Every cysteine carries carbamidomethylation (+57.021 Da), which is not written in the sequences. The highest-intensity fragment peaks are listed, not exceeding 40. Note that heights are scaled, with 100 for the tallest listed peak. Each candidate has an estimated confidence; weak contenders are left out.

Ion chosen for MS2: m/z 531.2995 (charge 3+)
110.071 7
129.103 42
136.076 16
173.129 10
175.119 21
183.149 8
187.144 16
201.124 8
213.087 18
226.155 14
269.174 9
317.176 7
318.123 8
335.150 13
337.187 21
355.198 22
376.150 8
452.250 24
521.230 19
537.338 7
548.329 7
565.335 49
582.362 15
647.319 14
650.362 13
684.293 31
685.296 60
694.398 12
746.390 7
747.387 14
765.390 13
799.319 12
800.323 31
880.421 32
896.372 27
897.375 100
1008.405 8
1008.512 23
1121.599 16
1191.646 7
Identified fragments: 175.119 (y1), 317.176 (y5-NH3²⁺), 650.362 (y5), 765.390 (y6), 880.421 (y7), 1008.512 (y8), 1121.599 (y9)
Top candidate: KSIAALKDDFNTLR
Conf.: 0.90
Chemical formula: C70H118N20O22; Calculated monoisotopic mass: 1590.8730 Da; Intensity explained: 16%; Cleavages seen: 6 of 13; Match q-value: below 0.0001; Protein match: Ribosome-recycling factor (frr, A0A0B7GRI9); Protein positions: 14-27; Neutral mass: 1590.877 Da; Order not shown by the fragments: K1-A5, F10-L13
Likely also present: KPEPIQPDYWCR (3+, m/z 530.26): 226.155 (b2), 335.150 (y2), 355.198 (b3), 452.250 (b4), 521.230 (y3), 565.335 (b5), 684.293 (y4), 799.319 (y5), 896.372 (y6)

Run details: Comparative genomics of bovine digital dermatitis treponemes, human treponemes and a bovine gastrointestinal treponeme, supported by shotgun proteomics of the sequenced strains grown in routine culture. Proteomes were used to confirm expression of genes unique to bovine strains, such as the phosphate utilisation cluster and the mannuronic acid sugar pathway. Recorded for this sample: organism: Treponema phagedenis; material: cell pellet. Peptides were generated by digestion with trypsin. Data were collected on Q Exactive.